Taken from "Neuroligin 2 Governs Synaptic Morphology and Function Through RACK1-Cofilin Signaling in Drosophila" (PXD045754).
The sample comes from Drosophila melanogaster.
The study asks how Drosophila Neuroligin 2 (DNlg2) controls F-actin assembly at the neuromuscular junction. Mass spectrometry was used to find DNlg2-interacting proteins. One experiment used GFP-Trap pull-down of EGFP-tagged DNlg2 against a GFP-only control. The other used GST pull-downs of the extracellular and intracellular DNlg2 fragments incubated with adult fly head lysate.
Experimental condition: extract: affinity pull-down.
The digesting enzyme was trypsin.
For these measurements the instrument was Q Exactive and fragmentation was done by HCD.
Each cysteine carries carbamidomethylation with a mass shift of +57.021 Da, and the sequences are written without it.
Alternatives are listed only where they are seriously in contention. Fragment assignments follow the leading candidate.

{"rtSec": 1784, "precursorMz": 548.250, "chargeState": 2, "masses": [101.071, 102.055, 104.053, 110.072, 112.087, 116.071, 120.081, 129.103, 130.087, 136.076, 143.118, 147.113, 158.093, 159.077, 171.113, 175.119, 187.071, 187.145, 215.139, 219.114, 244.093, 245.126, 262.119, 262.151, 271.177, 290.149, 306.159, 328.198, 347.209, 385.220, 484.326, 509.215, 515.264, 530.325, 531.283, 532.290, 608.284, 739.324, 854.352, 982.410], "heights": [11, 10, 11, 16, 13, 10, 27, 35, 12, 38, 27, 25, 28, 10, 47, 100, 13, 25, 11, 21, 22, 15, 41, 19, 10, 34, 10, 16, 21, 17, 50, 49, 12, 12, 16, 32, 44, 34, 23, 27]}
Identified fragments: {"175.119": "y(1)", "509.215": "y(4)", "171.113": "b(2)", "608.284": "y(5)", "739.324": "y(6)", "158.093": "y(1)-NH3", "143.118": "a(2)", "982.410": "y(9)", "854.352": "y(7)", "244.093": "internal GAD", "262.151": "y(2)", "245.126": "y(2)-NH3", "187.071": "internal AD", "112.087": "imm R-NH3", "104.053": "imm M", "159.077": "internal AD-CO"}
Match: LGADMVSCSR (confidence 0.99)
Chemical formula: C42H74N14O16S2
Matched intensity: 48%
Bonds covered: 8 of 9
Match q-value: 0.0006
Protein: GH11341p (Rpn5, Q9V3Z4)
Species: Drosophila melanogaster
Order not fixed by the main ion series: S7-C8